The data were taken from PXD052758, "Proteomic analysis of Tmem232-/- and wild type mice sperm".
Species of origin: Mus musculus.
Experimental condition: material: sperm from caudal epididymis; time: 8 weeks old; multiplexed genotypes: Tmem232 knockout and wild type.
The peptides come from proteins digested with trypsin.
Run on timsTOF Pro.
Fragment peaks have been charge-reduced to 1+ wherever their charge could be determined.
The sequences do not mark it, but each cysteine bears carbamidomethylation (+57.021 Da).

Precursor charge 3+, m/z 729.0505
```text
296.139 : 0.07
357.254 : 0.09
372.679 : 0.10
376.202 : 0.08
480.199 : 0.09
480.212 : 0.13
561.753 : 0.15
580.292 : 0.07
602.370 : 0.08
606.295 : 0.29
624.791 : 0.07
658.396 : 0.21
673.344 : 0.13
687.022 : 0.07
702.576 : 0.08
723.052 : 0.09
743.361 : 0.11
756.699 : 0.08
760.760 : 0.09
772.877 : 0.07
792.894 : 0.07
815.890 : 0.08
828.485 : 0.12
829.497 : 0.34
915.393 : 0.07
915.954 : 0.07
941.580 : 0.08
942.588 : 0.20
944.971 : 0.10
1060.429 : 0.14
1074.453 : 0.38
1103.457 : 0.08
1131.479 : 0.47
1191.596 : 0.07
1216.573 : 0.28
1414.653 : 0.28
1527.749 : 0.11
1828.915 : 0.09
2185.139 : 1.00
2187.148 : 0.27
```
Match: M[Oxidation]TVYLHSEN[Ammonia-loss]GILGLGPFPLK (prob. 35%); another sequence or form (prob. 65%)
Measured neutral mass: 2184.130 Da
Ions assigned:
| m/z | ion |
|---|---|
| 357.254 | y3 |
| 480.212 | b8-H2O^2+ |
| 606.295 | b5-H2O |
| 658.396 | y6 |
| 723.052 | precursor-H2O^3+ |
| 743.361 | b6-H2O |
| 792.894 | b15^2+ |
| 828.485 | y8 |
| 941.580 | y9 |
| 1074.453 | b9 |
| 1131.479 | b10 |
| 1414.653 | b13 |
| 1527.749 | b14 |
| 1828.915 | b17 |
| 2185.139 | precursor |